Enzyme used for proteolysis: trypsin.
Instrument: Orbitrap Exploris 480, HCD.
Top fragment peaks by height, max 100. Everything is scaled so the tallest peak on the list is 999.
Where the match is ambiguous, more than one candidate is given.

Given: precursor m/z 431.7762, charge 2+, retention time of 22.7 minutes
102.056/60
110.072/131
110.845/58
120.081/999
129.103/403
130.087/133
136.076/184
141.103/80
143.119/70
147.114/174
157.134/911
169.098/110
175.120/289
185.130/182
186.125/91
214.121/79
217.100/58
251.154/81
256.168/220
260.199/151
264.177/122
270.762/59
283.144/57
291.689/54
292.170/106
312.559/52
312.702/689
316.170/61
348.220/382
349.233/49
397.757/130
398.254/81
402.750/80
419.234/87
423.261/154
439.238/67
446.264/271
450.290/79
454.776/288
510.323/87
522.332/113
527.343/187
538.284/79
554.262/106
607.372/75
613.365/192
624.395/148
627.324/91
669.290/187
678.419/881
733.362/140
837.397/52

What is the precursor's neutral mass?
Taking the proton mass 1.00728 off the m/z and then multiplying by 2 gives 861.538 Da.

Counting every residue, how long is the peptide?
Length: 8 residues.

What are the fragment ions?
[(157.13, "a(2)"), (678.42, "y(6)"), (129.10, "y(1)-18"), (256.17, "int(GVV)"), (136.08, "imm Y"), (185.13, "b(2)"), (147.11, "y(1)"), (423.26, "y(3)"), (260.20, "y(2)"), (130.09, "y(1)-17"), (522.33, "y(4)"), (419.23, "int(GVVY)")]

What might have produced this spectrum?
ALGVVYLK
Est. probability: 99%
Likely co-fragmented peptide: KYFDDFNVAPPVRR/4 at m/z 431.73, with y(1) 175.12, b(2) 292.17, b(3) 439.24, y(4) 527.34, b(4) 554.26, y(5) 624.40, b(5) 669.29